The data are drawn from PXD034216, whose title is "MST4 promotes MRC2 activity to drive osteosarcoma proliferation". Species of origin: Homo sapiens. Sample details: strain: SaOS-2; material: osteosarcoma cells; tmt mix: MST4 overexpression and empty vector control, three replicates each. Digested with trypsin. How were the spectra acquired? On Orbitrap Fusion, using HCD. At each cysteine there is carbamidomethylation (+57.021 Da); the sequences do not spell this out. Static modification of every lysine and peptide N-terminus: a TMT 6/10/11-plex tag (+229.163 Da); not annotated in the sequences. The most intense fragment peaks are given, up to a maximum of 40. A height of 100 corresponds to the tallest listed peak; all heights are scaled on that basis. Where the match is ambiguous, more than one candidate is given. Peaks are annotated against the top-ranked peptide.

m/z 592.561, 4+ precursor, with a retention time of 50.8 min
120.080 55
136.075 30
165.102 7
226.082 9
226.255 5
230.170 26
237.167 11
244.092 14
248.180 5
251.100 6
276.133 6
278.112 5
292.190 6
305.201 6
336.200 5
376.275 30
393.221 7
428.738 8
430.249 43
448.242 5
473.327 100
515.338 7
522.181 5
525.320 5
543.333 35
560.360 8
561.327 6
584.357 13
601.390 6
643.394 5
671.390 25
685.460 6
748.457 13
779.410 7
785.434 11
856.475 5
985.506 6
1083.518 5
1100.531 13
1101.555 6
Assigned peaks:
376.28,y1+ +K
473.33,y2+ +P
237.17,y2++
601.39,y3+ +Q
748.46,y4+ +F
430.25,b2+ +AE
543.33,b3+ +I
671.39,b4+ +Q
785.43,b5+ +N
856.48,b6+ +A
985.51,b7+ +E
1100.53,b8+ +D
584.36,y3-NH3+
525.32,b3-H2O+
1083.52,b8-NH3+
515.34,a3+
643.39,a4+
226.08,int(NE-H2O)
244.09,int(NE)
276.13,int(FQ)
278.11,int(YN)
522.18,int(EDYN)
120.08,imm. F
136.08,imm. Y
230.17,intact tag
Best candidate: AEIQNAEDYNEIFQPK
Est. probability: 0.99
Mods: only the fixed ones
Chemical formula: C100[13C]8H165N23[15N]2O34
Monoisotopic mass: 2366.2160 Da
Source protein: Katanin p80 WD40 repeat-containing subunit B1 (KATNB1, Q9BVA0)
Residues: 374-389
Organism: Homo sapiens
Observed mass: 2366.215 Da
Stretches of unproven order: A1-E2, Y9-I12